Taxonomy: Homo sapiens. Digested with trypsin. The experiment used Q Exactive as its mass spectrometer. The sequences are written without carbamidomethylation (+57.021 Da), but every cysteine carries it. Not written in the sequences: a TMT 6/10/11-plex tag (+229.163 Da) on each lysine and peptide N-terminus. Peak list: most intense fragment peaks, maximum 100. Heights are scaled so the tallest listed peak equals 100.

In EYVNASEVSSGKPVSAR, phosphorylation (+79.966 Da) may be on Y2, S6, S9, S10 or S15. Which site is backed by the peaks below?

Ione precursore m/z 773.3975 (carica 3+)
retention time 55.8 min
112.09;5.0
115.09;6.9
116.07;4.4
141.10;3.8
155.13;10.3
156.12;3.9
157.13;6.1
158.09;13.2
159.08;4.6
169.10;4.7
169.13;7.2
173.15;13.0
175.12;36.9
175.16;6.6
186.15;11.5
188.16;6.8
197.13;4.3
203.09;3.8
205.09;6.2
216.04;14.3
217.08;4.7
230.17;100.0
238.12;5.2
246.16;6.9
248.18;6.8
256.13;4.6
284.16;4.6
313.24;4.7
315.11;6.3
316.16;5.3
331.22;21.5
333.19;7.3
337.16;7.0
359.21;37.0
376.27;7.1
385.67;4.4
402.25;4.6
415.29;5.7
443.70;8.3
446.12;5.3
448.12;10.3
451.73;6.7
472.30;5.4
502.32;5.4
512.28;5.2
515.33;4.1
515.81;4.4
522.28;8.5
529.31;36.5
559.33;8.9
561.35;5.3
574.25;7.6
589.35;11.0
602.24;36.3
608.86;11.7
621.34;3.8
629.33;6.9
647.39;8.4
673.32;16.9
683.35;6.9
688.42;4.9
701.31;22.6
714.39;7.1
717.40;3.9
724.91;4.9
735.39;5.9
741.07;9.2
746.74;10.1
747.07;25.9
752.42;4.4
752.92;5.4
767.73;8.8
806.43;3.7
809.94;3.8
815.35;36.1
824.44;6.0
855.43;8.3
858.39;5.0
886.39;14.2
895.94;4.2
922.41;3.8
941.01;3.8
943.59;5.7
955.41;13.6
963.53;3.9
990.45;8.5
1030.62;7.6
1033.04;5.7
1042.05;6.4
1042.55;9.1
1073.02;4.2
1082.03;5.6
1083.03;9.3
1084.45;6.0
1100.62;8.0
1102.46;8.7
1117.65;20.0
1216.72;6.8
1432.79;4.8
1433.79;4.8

The ions b2 at 602.24, b3 at 701.31 and b4 at 815.35 fit Y2 and not S6. Fits Y2, not S9: b2 at 602.24, b3 at 701.31 and b4 at 815.35. On the basis of b2 at 602.24, b3 at 701.31 and b4 at 815.35, the site that fits is Y2, not S10. The site is Y2: EY[Phospho]VNASEVSSGKPVSAR.

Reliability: 99%
Peak identities: 175.12 [y1] | 246.16 [y2] | 333.19 [y3] | 529.31 [y5] | 943.59 [y7] | 472.30 [y7++] | 1030.62 [y8] | 515.81 [y8++] | 1117.65 [y9] | 559.33 [y9++] | 1216.72 [y10] | 608.86 [y10++] | 1432.79 [y12] | 752.42 [y13++] | 359.21 [b1] | 602.24 [b2] | 701.31 [b3] | 815.35 [b4] | 886.39 [b5] | 1102.46 [b7] | 158.09 [y1-NH3] | 316.16 [y3-NH3] | 512.28 [y5-NH3] | 1100.62 [y9-NH3] | 955.41 [b6-H2O] | 1084.45 [b7-H2O] | 331.22 [a1] | 574.25 [a2] | 673.32 [a3] | 858.39 [a5] | 767.73 [p-NH3+++] | 159.08 [int(AS)] | 169.13 [int(PV-CO)] | 197.13 [int(PV)] | 217.08 [int(SE)] | 284.16 [int(PVS)] | 415.29 [int(GK)] | 502.32 [int(SGK)] | 589.35 [int(SSGK)] | 112.09 [imm(R-NH3)] | 216.04 [imm(Y(ph))] | 230.17 [tag ion] | 752.92 [y13++ M+1] | 1433.79 [y12 M+1]